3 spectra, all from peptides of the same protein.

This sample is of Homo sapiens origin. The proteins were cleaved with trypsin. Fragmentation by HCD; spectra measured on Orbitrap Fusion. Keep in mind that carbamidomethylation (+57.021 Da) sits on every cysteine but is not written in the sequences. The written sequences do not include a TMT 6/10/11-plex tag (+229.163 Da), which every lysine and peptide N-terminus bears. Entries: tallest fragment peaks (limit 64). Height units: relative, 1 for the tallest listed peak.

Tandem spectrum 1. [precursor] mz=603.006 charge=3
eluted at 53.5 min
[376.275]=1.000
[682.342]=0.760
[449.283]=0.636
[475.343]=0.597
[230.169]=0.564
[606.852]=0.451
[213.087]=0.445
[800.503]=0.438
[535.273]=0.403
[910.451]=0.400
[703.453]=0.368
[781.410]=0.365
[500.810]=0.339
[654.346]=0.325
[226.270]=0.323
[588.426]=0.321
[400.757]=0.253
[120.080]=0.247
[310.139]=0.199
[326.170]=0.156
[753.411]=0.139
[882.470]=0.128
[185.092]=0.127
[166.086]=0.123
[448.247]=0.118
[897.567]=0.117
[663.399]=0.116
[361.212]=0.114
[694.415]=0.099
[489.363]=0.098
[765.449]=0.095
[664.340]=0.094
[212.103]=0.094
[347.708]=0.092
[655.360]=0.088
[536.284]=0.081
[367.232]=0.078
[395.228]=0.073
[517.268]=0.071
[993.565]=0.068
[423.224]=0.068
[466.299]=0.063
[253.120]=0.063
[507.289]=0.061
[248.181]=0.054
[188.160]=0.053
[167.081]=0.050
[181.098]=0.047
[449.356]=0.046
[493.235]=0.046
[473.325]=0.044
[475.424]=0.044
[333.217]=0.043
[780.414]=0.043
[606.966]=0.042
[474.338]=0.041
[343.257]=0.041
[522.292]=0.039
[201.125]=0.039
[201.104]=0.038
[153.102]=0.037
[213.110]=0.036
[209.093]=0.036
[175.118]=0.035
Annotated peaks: 376.275: y1, 475.343: y2, 588.426: y3, 703.453: y4, 800.503: y5, 400.757: y5^2+, 897.567: y6, 449.283: y6^2+, 361.212: b1, 535.273: b3, 682.342: b4, 781.410: b5, 910.451: b6, 517.268: b3-H2O, 333.217: a1, 654.346: a4, 753.411: a5, 185.092: internal PD-CO, 213.087: internal PD, 310.139: internal PPD, 326.170: internal VEP, 423.224: internal VEPP, 522.292: internal PPDIV, 120.080: immonium F, 230.169: intact tag
Peptide candidates: {"MSSFVEPPDIVK": "99%"}

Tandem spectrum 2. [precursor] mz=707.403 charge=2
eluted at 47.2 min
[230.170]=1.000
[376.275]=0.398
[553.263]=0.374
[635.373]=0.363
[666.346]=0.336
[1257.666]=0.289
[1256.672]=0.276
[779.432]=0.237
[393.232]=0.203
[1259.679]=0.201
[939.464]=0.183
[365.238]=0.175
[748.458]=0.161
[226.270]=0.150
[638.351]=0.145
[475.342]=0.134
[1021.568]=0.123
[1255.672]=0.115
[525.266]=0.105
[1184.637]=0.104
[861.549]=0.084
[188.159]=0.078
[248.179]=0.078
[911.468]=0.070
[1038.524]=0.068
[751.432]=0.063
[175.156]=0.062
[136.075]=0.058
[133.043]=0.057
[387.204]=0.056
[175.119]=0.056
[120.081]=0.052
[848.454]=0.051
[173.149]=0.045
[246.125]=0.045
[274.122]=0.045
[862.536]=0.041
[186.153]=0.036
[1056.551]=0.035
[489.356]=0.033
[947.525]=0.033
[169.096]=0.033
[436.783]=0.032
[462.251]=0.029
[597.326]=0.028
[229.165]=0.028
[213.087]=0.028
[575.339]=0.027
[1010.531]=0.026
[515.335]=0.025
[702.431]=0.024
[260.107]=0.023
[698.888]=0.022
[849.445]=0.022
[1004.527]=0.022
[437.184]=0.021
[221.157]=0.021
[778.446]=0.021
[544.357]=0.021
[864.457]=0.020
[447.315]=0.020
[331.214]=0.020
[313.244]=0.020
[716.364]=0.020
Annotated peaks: 376.275: y1, 475.342: y2, 635.373: y3, 748.458: y4, 861.549: y5, 1021.568: y6, 393.232: b1, 553.263: b2, 666.346: b3, 779.432: b4, 939.464: b5, 1038.524: b6, 365.238: a1, 525.266: a2, 638.351: a3, 751.432: a4, 911.468: a5, 1010.531: a6, 698.888: precursor-NH3^2+, 246.125: internal CL-CO, 260.107: internal CV, 274.122: internal CL, 387.204: internal CLI, 133.043: immonium C(cam), 136.075: immonium Y, 230.170: intact tag
Peptide candidates: {"YCLICVK": "99%"}

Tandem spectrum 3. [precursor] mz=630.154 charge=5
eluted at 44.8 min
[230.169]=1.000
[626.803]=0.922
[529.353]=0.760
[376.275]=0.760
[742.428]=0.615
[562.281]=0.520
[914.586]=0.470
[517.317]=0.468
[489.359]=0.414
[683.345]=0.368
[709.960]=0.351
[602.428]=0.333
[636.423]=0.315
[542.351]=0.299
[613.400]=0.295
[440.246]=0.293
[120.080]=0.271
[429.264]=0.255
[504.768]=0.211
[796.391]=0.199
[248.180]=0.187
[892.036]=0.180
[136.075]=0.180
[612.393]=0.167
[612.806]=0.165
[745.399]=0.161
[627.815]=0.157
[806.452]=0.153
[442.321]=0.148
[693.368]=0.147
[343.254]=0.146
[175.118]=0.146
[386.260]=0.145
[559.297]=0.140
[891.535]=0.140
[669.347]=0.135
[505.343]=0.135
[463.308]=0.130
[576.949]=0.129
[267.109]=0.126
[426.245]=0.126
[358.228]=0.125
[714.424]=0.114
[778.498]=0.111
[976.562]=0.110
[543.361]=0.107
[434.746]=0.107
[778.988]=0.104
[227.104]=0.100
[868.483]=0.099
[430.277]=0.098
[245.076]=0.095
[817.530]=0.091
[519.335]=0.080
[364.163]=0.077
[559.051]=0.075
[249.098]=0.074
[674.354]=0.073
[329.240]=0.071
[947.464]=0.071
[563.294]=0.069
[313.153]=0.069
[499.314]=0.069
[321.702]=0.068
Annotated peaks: 376.275: y1, 489.359: y2, 817.530: y5, 914.586: y6, 636.423: y7^2+, 709.960: y8^2+, 891.535: y11^2+, 358.228: b1, 429.264: b2, 542.351: b3, 742.428: b5, 440.246: b6^2+, 504.768: b7^2+, 562.281: b8^2+, 626.803: b9^2+, 683.345: b10^2+, 796.391: b12^2+, 576.949: b13^3+, 227.104: internal PE, 245.076: internal ED, 249.098: internal EH-H2O, 267.109: internal EH, 313.153: internal PSQ, 364.163: internal PEH, 868.483: internal PEHFK, 120.080: immonium F, 230.169: intact tag, 892.036: y11^2+ isotope
Peptide candidates: {"QALAEHEDELPEHFKPSQLIK": "99%"}

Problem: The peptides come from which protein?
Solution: Lysine-specific demethylase PHF2 (PHF2, O75151).

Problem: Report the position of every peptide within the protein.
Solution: MSSFVEPPDIVK (202-213), YCLICVK (236-242), QALAEHEDELPEHFKPSQLIK (413-433).

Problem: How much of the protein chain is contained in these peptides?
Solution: Out of 1096 residues, 40; that is 4%.